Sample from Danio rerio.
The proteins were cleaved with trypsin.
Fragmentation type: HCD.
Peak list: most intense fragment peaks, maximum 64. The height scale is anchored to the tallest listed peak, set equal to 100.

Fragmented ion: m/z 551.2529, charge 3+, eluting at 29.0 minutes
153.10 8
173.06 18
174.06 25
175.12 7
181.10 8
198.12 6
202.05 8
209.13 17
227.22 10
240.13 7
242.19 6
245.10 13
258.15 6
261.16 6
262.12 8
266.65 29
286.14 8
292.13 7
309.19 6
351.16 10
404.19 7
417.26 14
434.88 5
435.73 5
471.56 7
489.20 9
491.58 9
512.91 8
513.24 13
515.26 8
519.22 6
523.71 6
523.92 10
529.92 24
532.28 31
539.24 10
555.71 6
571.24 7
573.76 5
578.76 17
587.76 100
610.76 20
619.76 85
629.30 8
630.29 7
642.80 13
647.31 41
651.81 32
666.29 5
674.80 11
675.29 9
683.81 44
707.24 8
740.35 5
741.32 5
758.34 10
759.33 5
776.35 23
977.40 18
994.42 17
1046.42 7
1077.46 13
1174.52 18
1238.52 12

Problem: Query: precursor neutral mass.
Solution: Neutral mass = 3 × (m/z − 1.00728) = 1650.737 Da.

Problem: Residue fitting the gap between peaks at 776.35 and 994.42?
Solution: That is a gap of 218.07, so it matches tryptophan (W) with dioxidation (residue mass 218.07).

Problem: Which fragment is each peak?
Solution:
261.16,y2
417.26,y3
209.13,y3++
532.28,y4
266.65,y4++
647.31,y5
776.35,y6
994.42,y7
571.24,y8++
1238.52,y9
619.76,y9++
683.81,y10++
740.35,y11++
512.91,y12+++
173.06,b2
286.14,b3
515.26,y4-NH3
629.30,y5-H2O
630.29,y5-NH3
758.34,y6-H2O
759.33,y6-NH3
977.40,y7-NH3
489.20,y7-NH3++
1077.46,y8-CH4SO
539.24,y8-CH4SO++
1174.52,y9-CH4SO
587.76,y9-CH4SO++
610.76,y9-H2O++
651.81,y10-CH4SO++
674.80,y10-H2O++
675.29,y10-NH3++
258.15,a3
529.92,p-CH4SO+++
242.19,IK internal
245.10,PM[Oxidation] internal
707.24,PM[Oxidation]W[Dioxidation]ED internal
513.24,y12+++ M+1

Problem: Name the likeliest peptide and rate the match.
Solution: DGIKPM[Oxidation]W[Dioxidation]EDDRNK
Certainty: fairly high, 90%